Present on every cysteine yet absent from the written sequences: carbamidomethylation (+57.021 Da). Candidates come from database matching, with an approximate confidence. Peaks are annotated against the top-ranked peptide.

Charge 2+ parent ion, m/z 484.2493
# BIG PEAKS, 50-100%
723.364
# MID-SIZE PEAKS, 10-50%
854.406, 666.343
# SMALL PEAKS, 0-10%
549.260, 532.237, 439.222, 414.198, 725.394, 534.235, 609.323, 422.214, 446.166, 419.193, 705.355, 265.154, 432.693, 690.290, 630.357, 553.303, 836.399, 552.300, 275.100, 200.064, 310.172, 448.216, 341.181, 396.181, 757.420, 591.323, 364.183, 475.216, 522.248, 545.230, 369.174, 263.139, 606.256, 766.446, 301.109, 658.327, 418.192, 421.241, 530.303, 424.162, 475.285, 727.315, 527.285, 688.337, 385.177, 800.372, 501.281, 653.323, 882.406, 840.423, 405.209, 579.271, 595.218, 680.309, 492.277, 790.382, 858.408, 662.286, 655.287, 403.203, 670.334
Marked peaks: 310.172 y2 | 419.193 y8-NH3++ | 439.222 y3 | 552.300 y4 | 609.323 y5 | 658.327 b7 | 666.343 y6 | 705.355 y7-H2O | 723.364 y7 | 836.399 y8-H2O | 854.406 y8
Possible identities:
1. LMGGGLEYK (near certain, 99%)
Modifications: none
Formula: C43H70N10O13S
Calculated mass: 966.4845 Da
Error: -0.4 ppm
Intensity explained: 56%
Backbone bonds with an ion: 7 of 8
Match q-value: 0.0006
Measured neutral mass: 966.484 Da
Cleavage: one end was not made by the enzyme
Residues whose order the peaks leave open: Y8-K9

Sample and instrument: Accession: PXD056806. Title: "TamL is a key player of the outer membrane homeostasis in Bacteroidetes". The sample comes from Flavobacterium johnsoniae. Conditions of this sample: medium: CYE medium. For digestion, trypsin was used. Instrument = timsTOF Pro.